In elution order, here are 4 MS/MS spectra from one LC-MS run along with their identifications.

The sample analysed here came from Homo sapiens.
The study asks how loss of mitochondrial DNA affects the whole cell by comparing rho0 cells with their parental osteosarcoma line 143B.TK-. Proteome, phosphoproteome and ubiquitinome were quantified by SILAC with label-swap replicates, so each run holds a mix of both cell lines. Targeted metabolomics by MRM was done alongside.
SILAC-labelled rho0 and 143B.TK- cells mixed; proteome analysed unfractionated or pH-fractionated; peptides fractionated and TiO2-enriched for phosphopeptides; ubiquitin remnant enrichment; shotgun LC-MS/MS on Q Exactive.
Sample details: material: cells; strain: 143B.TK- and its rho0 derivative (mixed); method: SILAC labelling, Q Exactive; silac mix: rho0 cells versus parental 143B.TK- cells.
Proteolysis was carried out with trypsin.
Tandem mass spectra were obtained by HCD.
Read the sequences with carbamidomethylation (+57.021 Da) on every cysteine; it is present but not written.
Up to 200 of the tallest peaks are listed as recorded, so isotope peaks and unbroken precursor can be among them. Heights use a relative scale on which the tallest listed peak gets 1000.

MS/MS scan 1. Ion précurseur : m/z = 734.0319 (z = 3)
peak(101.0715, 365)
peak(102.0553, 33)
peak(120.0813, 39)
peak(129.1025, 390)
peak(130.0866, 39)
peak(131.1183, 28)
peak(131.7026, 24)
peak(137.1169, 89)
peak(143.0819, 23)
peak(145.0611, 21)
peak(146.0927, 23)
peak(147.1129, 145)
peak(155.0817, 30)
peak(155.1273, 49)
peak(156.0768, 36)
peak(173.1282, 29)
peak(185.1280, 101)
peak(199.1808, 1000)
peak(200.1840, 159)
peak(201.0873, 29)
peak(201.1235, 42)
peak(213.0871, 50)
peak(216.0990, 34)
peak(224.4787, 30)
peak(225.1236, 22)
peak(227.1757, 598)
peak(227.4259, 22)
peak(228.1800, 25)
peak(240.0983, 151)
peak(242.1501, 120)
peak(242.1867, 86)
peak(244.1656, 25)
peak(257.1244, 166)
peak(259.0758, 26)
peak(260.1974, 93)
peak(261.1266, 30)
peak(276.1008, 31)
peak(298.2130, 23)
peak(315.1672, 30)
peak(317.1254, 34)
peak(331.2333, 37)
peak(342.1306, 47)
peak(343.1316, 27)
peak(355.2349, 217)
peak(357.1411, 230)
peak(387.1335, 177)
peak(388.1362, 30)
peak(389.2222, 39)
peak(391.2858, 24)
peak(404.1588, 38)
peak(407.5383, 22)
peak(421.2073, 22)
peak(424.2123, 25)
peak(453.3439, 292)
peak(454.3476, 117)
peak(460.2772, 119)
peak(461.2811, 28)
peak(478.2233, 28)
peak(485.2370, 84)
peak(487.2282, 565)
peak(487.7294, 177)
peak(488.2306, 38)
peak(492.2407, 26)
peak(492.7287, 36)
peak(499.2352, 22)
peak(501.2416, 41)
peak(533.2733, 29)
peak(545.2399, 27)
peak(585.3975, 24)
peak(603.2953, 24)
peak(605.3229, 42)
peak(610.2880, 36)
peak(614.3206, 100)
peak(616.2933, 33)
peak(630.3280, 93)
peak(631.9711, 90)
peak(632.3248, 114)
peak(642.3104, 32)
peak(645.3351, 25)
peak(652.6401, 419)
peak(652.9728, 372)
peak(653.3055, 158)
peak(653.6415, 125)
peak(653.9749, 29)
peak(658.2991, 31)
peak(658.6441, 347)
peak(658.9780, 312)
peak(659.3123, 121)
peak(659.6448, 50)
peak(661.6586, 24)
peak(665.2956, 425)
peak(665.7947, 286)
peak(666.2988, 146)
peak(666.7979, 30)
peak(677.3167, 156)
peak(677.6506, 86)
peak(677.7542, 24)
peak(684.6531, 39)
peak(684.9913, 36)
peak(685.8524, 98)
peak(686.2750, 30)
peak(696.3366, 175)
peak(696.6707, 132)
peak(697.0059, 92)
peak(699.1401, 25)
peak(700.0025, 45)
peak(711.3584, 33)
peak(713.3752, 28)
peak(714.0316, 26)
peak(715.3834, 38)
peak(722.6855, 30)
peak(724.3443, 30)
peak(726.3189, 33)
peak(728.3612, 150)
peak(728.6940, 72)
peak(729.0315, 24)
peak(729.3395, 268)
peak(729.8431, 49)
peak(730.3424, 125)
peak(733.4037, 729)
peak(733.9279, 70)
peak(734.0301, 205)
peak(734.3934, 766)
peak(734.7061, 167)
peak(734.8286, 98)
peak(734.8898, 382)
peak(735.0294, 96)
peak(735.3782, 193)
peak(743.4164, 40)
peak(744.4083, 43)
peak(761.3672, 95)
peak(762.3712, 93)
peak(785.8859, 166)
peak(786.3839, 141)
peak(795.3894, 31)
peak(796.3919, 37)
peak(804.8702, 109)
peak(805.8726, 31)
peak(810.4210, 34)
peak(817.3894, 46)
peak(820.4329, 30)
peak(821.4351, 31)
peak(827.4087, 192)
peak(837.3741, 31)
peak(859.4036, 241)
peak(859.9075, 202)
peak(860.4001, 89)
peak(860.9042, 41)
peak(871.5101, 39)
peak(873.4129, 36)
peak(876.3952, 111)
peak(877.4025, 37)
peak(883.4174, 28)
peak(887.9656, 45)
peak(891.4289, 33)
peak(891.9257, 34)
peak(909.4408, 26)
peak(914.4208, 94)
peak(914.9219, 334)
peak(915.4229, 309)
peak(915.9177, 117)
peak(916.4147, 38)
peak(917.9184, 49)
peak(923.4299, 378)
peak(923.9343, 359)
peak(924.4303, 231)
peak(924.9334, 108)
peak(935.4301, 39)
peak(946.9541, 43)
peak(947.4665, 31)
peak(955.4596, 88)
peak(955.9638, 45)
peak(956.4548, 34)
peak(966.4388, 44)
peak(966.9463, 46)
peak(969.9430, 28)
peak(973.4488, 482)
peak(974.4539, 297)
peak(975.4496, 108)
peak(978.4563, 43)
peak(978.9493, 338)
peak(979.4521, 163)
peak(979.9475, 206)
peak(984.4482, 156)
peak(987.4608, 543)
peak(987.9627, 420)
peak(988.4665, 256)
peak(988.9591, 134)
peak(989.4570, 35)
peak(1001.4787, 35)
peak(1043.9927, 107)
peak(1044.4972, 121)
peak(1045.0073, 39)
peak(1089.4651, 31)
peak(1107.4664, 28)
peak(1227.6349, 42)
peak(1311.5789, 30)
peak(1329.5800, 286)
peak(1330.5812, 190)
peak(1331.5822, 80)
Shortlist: {"LLQQM(+15.99)LKPGSDPDEGDEALK": "near certain"}
Molecular formula: C93H154N24O35S
Order not fixed by the main ion series: P8-D11, G15-D16
Interpreted peaks:
199.1808,a2
227.1757,b2
487.2282,y9^2
987.4608,y18^2
973.4488,y9
665.2956,y13^2
987.9627,y18^2+i
129.1025,y1-18
923.4299,y17^2
101.0715,imm(Q)
923.9343,y17^2+i
658.6441,y18^3
978.9493,y18-17^2
914.9219,y17-17^2
658.9780,y18^3+i
915.4229,y17-17^2+i
974.4539,y9+i
665.7947,y13^2+i
1329.5800,y13
729.3395,y14^2
988.4665,y18^2+2i
859.4036,y16^2
924.4303,y17^2+2i
357.1411,internal PGSD
355.2349,b3
979.9475,y18-17^2+2i
734.0301,parent^3
859.9075,y16^2+i
1330.5812,y13+i
487.7294,y9^2+i
696.3366,y19^3
257.1244,internal QQ
785.8859,y15^2
979.4521,y18-17^2+i
200.1840,a2+i
728.3612,parent-17^3
666.2988,y13^2+2i
147.1129,y1
786.3839,y15^2+i
696.6707,y19^3+i
659.3123,y18^3+2i
242.1501,internal LQ
460.2772,y4
915.9177,y17-17^2+2i
632.3248,y6
876.3952,y8
924.9334,y17^2+3i
975.4496,y9+2i
185.1280,internal AL
614.3206,b11^2
761.3672,y7
914.4208,y17-18^2
630.3280,b5
762.3712,y7+i
260.1974,y2
697.0059,y19^3+2i
955.4596,y18-64^2
242.1867,y2-18
1331.5822,y13+2i
728.6940,parent-17^3+i
213.0871,internal DP
659.6448,y18^3+3i
729.8431,y14^2+i
342.1306,internal PDE
955.9638,y18-64^2+i
978.4563,y18-18^2
1227.6349,b11
605.3229,b11-18^2
743.4164,b6
130.0866,y1-17
935.4301,b17^2
389.2222,internal M(+15.99)LK
871.5101,b7
488.2306,y9^2+2i
404.1588,internal QQM(+15.99)
916.4147,y17-17^2+3i
877.4025,y8+i
331.2333,y3
891.9257,y17-64^2+i
102.0553,imm(E)
891.4289,y17-64^2
711.3584,b13-18^2
276.1008,internal QM(+15.99)
155.0817,internal PG
666.7979,y13^2+3i
261.1266,internal M(+15.99)L
1311.5789,y13-18
201.0873,internal EA
461.2811,y4+i
478.2233,y9-18^2
228.1800,b2+i
729.0315,parent-17^3+2i
145.0611,internal GS

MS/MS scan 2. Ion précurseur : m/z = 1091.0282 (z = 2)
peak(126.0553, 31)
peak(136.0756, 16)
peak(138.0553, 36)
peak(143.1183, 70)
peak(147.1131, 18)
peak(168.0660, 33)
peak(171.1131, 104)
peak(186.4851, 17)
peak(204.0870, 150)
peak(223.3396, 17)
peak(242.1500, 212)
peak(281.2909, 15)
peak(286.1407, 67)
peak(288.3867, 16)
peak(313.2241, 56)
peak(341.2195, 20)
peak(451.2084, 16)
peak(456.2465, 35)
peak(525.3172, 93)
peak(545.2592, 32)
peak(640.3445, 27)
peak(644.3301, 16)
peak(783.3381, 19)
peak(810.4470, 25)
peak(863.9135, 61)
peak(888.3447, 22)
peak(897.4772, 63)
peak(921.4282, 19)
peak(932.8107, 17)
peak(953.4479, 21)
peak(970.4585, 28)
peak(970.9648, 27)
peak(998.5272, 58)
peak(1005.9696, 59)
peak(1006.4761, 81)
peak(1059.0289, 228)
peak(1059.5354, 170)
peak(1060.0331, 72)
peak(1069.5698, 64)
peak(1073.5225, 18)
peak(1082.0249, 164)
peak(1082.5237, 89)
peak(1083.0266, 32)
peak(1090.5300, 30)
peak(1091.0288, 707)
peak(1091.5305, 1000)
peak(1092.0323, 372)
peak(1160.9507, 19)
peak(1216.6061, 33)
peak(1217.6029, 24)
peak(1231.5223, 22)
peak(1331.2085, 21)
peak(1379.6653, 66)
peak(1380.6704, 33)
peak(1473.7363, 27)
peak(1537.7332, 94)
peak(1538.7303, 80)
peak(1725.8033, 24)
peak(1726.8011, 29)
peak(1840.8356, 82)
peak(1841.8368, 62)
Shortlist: {"AVAVDSTGTYM(+15.99)ATSGLDHQLK": "near certain"}
Molecular formula: C92H149N25O34S
Order not fixed by the main ion series: A1-V2, S6-T7, G8-T9, G15-L16, H18-L20
Interpreted peaks:
1091.5305,parent^2+i
1091.0288,parent^2
1092.0323,parent^2+2i
1059.0289,parent-64^2
242.1500,b3
1059.5354,parent-64^2+i
1082.0249,parent-18^2
171.1131,b2
1537.7332,y14
525.3172,y4
1082.5237,parent-18^2+i
1840.8356,y17
1006.4761,y19^2+i
1538.7303,y14+i
1060.0331,parent-64^2+2i
143.1183,a2
286.1407,internal AVD
1379.6653,y12
1069.5698,y10
897.4772,y8
1841.8368,y17+i
1005.9696,y19^2
998.5272,y9
313.2241,a4
456.2465,b5
1380.6704,y12+i
1216.6061,y11
1083.0266,parent-18^2+2i
1726.8011,y16+i
970.4585,y18^2
640.3445,y5
1473.7363,y14-64
970.9648,y18^2+i
810.4470,y7
1725.8033,y16
1217.6029,y11+i
341.2195,b4
147.1131,y1
136.0756,imm(Y)
644.3301,b7

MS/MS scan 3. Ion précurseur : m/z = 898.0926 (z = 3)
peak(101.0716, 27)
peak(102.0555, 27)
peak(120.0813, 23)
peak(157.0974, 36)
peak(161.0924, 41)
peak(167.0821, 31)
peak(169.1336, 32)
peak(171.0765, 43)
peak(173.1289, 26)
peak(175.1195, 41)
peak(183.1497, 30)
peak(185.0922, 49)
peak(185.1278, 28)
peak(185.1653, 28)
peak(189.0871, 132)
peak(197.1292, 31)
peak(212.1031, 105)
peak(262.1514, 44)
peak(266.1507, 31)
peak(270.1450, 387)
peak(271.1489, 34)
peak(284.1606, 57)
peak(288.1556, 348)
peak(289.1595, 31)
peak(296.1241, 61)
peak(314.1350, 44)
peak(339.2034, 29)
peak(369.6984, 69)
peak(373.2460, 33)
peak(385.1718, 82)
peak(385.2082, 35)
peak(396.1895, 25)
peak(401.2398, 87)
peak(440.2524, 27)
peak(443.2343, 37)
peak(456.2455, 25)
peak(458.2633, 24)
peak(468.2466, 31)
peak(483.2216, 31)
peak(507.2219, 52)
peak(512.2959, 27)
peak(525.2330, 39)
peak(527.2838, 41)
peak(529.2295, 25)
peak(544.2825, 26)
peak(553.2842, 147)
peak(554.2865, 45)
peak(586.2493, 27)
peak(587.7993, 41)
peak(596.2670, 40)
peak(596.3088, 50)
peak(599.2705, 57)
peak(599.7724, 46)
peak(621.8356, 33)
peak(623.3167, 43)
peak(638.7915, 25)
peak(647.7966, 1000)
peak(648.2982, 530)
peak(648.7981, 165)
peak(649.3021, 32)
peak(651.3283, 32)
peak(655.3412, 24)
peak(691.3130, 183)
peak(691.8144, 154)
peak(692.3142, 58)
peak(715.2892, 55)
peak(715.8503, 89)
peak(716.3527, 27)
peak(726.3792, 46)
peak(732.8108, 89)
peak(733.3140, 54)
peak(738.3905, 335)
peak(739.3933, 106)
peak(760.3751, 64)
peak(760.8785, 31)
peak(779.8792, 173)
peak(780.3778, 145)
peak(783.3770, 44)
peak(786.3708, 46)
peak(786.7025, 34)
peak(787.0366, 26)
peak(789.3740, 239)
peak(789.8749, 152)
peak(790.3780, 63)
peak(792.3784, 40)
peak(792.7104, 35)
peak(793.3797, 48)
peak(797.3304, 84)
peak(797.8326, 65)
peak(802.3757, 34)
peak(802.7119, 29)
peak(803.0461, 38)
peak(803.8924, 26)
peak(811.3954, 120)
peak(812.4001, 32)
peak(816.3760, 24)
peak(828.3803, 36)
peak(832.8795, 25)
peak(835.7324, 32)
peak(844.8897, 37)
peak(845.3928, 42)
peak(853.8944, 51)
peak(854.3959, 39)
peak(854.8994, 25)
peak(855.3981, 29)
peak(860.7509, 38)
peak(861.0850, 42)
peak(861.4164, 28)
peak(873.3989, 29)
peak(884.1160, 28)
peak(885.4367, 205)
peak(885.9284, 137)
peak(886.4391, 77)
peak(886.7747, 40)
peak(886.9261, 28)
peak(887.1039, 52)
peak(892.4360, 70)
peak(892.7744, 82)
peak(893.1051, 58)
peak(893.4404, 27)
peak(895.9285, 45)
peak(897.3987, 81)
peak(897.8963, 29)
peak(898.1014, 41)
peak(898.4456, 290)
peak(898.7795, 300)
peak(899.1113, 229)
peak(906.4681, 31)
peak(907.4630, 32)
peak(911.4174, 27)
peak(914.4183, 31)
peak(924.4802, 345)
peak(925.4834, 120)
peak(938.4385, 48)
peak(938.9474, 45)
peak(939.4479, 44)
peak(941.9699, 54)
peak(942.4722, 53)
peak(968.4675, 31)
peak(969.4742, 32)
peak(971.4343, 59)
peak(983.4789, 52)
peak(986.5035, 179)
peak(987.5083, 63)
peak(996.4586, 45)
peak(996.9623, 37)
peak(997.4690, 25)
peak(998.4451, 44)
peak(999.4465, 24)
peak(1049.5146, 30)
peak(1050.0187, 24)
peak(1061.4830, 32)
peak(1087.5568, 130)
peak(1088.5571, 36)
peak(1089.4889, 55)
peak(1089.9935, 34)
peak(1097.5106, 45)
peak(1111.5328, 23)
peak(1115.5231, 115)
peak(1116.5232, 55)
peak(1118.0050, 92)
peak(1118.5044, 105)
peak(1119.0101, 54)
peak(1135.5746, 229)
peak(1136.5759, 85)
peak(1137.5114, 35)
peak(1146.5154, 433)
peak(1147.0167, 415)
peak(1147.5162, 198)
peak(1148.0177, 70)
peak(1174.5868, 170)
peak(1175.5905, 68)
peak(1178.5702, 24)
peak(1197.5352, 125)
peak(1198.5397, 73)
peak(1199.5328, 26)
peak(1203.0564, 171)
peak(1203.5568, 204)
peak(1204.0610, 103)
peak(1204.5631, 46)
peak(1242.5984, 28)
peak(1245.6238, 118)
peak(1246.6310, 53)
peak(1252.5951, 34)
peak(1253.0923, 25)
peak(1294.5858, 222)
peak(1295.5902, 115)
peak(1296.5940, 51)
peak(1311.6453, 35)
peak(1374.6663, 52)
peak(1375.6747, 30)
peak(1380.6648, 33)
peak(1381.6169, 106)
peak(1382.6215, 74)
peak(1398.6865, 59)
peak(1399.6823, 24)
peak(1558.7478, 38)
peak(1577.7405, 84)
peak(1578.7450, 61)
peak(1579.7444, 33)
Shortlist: {"TSVLGGGEDGIEPVSPPEGMTEPGHSR": "near certain"}
Molecular formula: C112H178N32O43S
Order not fixed by the main ion series: T1-S2, G7-E8, P13-V14, P17-E18, T21-E22, P23-H25
Interpreted peaks:
647.7966,y12^2
648.2982,y12^2+i
1146.5154,y23^2
1147.0167,y23^2+i
270.1450,b3-18
288.1556,b3
789.3740,y15^2
1294.5858,y12
1203.5568,y24^2+i
1147.5162,y23^2+2i
691.3130,y13^2
1203.0564,y24^2
648.7981,y12^2+2i
691.8144,y13^2+i
789.8749,y15^2+i
553.2842,y5
189.0871,b2
1197.5352,y11
1115.5231,b12
1295.5902,y12+i
1381.6169,y13
1118.5044,y22^2+i
1204.0610,y24^2+2i
1118.0050,y22^2
401.2398,b4
1577.7405,y15
385.1718,internal TEPG
1382.6215,y13+i
1198.5397,y11+i
1148.0177,y23^2+3i
790.3780,y15^2+2i
1578.7450,y15+i
1398.6865,b15
971.4343,y9
692.3142,y13^2+2i
284.1606,internal PVS
599.2705,y11^2
1089.4889,y21^2
1116.5232,b12+i
1119.0101,y22^2+2i
1296.5940,y12+2i
853.8944,y16^2
185.0922,internal SP
1204.5631,y24^2+3i
599.7724,y11^2+i
1097.5106,b12-18
554.2865,y5+i
996.4586,y19^2
783.3770,y7
262.1514,y2
171.0765,b2-18
845.3928,y16-18^2+i
161.0924,a2
175.1195,y1
854.3959,y16^2+i
803.0461,y24^3+2i
844.8897,y16-18^2
996.9623,y19^2+i
157.0974,internal SP-28
1311.6453,b14
1137.5114,y23-18^2
1089.9935,y21^2+i
271.1489,b3-18+i
802.3757,y24^3
1252.5951,y25^2
373.2460,a4
1380.6648,b15-18
1579.7444,y15+2i
169.1336,internal PV-28
649.3021,y12^2+3i
969.4742,b11-18+i
197.1292,internal PV
914.4183,y8
968.4675,b11-18
167.0821,internal SP-18
266.1507,internal PVS-18
289.1595,b3+i
873.3989,b10
855.3981,y16^2+3i
802.7119,y24^3+i
440.2524,b5-18
102.0555,imm(E)
1199.5328,y11+2i
997.4690,y19^2+2i
854.8994,y16^2+2i
638.7915,y12-18^2
1253.0923,y25^2+i
1399.6823,b15+i
458.2633,b5
816.3760,b9

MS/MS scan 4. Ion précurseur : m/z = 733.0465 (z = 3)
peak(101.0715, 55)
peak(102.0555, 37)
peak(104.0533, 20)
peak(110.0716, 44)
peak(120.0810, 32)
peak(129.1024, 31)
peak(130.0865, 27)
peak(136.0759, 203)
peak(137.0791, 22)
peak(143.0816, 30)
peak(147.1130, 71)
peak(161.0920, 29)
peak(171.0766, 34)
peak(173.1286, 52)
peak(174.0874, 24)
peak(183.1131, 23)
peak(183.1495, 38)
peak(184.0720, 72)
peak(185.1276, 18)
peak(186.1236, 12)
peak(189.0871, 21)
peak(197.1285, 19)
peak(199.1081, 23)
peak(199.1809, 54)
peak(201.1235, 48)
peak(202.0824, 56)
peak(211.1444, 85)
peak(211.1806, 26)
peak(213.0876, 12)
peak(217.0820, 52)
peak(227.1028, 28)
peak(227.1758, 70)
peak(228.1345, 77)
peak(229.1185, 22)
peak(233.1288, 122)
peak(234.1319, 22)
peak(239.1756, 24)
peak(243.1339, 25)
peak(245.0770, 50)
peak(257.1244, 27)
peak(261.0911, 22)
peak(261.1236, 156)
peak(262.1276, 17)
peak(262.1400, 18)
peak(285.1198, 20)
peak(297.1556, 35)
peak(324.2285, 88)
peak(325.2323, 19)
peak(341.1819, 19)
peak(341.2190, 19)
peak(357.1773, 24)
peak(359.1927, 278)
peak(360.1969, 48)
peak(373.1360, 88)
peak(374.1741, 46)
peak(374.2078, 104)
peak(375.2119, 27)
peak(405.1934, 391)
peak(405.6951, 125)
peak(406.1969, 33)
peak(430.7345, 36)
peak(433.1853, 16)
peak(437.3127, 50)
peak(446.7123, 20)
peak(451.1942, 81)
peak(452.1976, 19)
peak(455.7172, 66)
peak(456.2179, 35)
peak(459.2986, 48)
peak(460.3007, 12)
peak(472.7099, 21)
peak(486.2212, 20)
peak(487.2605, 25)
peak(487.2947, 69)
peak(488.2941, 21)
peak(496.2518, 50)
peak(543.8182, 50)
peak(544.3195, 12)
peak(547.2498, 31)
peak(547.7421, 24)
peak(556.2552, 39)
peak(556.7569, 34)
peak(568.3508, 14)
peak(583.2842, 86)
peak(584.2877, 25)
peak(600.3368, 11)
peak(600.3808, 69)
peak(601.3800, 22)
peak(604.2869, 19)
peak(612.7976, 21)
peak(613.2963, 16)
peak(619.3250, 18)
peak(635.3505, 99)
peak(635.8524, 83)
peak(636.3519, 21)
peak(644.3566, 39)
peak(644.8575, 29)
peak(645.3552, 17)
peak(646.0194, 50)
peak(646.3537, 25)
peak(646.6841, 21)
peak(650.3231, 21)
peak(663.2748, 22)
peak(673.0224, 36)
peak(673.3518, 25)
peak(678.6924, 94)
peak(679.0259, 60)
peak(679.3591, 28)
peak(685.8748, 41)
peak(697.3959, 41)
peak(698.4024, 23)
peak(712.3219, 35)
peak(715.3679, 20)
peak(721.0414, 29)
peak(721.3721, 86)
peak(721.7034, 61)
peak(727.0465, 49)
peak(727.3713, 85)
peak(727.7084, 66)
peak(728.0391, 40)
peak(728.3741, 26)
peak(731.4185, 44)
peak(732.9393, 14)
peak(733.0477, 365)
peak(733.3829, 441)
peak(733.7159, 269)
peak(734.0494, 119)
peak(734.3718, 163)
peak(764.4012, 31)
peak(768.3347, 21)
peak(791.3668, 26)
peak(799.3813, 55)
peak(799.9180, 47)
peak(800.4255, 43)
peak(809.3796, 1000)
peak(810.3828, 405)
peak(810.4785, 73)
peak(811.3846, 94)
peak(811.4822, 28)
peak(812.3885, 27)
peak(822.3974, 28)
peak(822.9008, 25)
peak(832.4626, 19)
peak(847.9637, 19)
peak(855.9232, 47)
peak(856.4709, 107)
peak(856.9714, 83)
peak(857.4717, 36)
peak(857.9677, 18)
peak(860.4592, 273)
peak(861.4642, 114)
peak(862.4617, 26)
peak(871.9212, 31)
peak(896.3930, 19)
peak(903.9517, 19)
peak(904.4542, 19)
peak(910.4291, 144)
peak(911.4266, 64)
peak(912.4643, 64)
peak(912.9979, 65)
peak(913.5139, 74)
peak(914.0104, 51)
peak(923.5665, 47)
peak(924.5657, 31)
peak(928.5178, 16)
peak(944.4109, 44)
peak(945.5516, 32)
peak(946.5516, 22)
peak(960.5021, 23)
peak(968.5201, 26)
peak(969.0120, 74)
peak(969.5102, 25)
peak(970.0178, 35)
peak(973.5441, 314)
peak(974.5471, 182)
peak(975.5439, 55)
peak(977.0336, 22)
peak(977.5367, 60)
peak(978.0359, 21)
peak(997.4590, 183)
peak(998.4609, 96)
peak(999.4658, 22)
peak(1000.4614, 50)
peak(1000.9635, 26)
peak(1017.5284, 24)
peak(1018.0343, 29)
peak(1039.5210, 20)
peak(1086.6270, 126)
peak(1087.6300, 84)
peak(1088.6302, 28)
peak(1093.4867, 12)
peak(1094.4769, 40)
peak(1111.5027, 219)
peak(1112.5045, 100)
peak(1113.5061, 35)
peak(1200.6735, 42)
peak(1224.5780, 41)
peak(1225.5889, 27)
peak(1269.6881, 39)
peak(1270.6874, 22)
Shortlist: {"YPLLLMELLNSTPESHPDK": "near certain"}
Molecular formula: C99H157N23O31S
Order not fixed by the main ion series: none
Interpreted peaks:
809.3796,y7
733.3829,parent^3+i
810.3828,y7+i
405.1934,y7^2
733.0477,parent^3
973.5441,b8
359.1927,y3
860.4592,b7
733.7159,parent^3+2i
1111.5027,y10
136.0759,imm(Y)
997.4590,y9
974.5471,b8+i
261.1236,b2
910.4291,y8
1086.6270,b9
405.6951,y7^2+i
233.1288,a2
734.0494,parent^3+3i
861.4642,b7+i
374.2078,b3
1112.5045,y10+i
998.4609,y9+i
811.3846,y7+2i
678.6924,y18^3
324.2285,internal PLL
583.2842,y5
211.1444,internal PL
727.3713,parent-17^3
1087.6300,b9+i
451.1942,internal PESH
228.1345,internal LN
969.0120,y17^2
184.0720,internal NS-18
147.1130,y1
227.1758,internal LL
487.2947,b4
600.3808,b5
455.7172,y8^2
727.7084,parent-17^3+i
912.4643,y16^2
911.4266,y8+i
679.0259,y18^3+i
202.0824,internal NS
799.3813,y14^2
975.5439,b8+2i
199.1809,internal LL-28
217.0820,internal ES
496.2518,y4
437.3127,internal PLLL
727.0465,parent-18^3
459.2986,a4
360.1969,y3+i
855.9232,y15^2
374.1741,internal LME
731.4185,b6
110.0716,imm(H)
1200.6735,b10
1224.5780,y11
697.3959,internal PLLLME
1094.4769,y10-17
728.0391,parent-17^3+2i
1269.6881,b11-18
556.2552,y10^2
183.1495,internal PL-28
102.0555,imm(E)
970.0178,y17^2+2i
1113.5061,y10+2i
456.2179,y8^2+i
712.3219,y6
171.0766,internal ST-18
556.7569,y10^2+i
406.1969,y7^2+2i
945.5516,a8
129.1024,y1-18
547.2498,y10-18^2
1018.0343,y18^2+i
161.0920,internal ST-28
679.3591,y18^3+2i
227.1028,internal PE
1088.6302,b9+2i
812.3885,y7+3i
130.0865,y1-17
1225.5889,y11+i
375.2119,b3+i
862.4617,b7+2i
791.3668,y7-18
728.3741,parent-17^3+3i
584.2877,y5+i
969.5102,y17^2+i
243.1339,internal EL
487.2605,internal LLME
174.0874,internal NS-28
547.7421,y10-17^2
1017.5284,y18^2
199.1081,internal TP
698.4024,internal PLLLME+i
960.5021,y17-17^2
1270.6874,b11-18+i
601.3800,b5+i
999.4658,y9+2i
137.0791,imm(Y)+i
234.1319,a2+i
946.5516,a8+i
663.2748,internal PESHPD
261.0911,internal ME
189.0871,internal ST
612.7976,y11^2
488.2941,b4+i
446.7123,y8-18^2
104.0533,imm(M)
904.4542,y16-17^2+i
903.9517,y16-17^2
325.2323,internal PLL+i
341.1819,y3-18
832.4626,a7
341.2190,internal LLN
604.2869,y11-17^2
452.1976,internal PESH+i
262.1400,y2
262.1276,b2+i
613.2963,y11^2+i
568.3508,internal PLLLM
213.0876,internal PD
460.3007,a4+i
1093.4867,y10-18